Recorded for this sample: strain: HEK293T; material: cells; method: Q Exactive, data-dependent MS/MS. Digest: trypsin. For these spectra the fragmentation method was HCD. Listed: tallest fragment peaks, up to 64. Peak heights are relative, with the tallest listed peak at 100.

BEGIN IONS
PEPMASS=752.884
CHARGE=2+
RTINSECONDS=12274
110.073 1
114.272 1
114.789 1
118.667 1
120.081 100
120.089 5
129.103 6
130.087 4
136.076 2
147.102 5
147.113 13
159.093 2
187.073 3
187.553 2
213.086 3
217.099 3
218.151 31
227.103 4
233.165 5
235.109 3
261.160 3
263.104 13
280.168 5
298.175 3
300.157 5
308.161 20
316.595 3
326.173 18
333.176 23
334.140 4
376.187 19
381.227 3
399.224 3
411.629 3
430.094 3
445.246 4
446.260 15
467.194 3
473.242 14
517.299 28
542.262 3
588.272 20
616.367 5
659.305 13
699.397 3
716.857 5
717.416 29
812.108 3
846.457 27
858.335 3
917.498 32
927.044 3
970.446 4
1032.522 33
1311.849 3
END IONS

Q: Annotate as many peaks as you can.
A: F immonium 120.081; y10 1032.522; y9 917.498; y2 218.151; y7 717.416; y5 517.299; y8 846.457; y3 333.176; b5 588.272; b3-H2O 308.161; int. LFD 376.187; b3 326.173; y4 446.260; b4 473.242; int. FD 263.104; y1 147.113; b6 659.305; y1-H2O 129.103; int. LF-CO 233.165; int. ALD 300.157; y6 616.367; y1-NH3 130.087; b9-H2O 970.446; a4 445.246; int. FDA 334.140; y7-H2O 699.397; int. DA 187.073; int. FD-CO 235.109; a3 298.175; b2 213.086; int. VALD 399.224; int. LF 261.160

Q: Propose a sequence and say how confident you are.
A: (pyro)-QTLFDAETVALDAK 99%

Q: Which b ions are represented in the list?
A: b2, b3, b4, b5 and b6.

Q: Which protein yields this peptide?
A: Centromere-associated protein E (CENPE, Q02224), residues 625 to 638.

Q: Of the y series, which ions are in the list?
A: y1, y2, y3, y4, y5, y6, y7, y8, y9 and y10.